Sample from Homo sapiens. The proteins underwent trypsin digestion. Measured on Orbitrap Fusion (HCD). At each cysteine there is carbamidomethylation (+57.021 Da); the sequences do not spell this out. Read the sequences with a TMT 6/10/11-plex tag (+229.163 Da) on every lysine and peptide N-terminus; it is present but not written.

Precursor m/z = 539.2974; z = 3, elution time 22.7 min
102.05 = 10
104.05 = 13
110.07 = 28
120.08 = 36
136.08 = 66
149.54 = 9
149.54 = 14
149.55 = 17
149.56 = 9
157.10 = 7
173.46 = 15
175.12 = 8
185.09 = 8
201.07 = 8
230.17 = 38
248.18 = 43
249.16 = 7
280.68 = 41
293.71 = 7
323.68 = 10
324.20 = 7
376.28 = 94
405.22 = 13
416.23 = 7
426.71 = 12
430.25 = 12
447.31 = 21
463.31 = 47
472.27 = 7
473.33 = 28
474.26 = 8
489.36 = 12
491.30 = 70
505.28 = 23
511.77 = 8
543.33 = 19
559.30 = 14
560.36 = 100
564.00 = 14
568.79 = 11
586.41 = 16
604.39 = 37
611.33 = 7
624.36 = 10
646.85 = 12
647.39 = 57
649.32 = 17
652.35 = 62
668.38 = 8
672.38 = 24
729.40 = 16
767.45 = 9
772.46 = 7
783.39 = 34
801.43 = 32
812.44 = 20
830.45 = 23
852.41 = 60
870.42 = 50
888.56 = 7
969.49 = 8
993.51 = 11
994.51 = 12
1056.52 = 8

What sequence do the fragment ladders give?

For the precursor at m/z 539.2974 in charge state 3+, the neutral mass is 1614.870 Da.

y series | from C-terminus | start H2O + H+ (19.018):
y1 376.28: +357.26 = K(+229.16)
y2 463.31: +87.03 = S
y3 560.36: +97.05 = P
y4 647.39: +87.03 = S
Whole peptide (MH+) minus the last y ion: 968.49 = a gap that this step does not resolve

Here is the b series, read from the N-terminus and starting from a proton (1.007):
b? 505.28: +504.27 = possibly F + Q, or M(+15.99) + Q, after taking off the terminal +229.16
b? 652.35: +147.07 = F
b? 783.39: +131.04 = M
b? 870.42: +87.03 = S
b? 969.49: +99.07 = V
b? 1056.52: +87.03 = S
From the final b ion to the whole peptide (MH+ minus water): 541.35 = a gap that this step does not resolve

From these steps alone: {504.27}FMSVSPSK.

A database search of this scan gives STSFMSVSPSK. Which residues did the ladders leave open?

The gap of 504.27 is (tmt)-STS, calculated 504.275.
Calculated mass 1614.869 Da; observed 1614.870 Da.

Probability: 0.99
Peak assignments: 560.36 y3+ | 376.28 y1+ | 652.35 b4+ | 852.41 b6-H2O+ | 647.39 y4+ | 870.42 b6+ | 463.31 y2+ | 280.68 y3++ | 230.17 cleaved tag | 120.08 imm. F | 783.39 b5+ | 505.28 b3+ | 543.33 y3-NH3+ | 104.05 imm. M | 624.36 a4+ | 185.09 SP internal | 474.26 y7-NH3++ | 969.49 b7+ | 1056.52 b8+ | 157.10 SP-CO internal | 324.20 y4++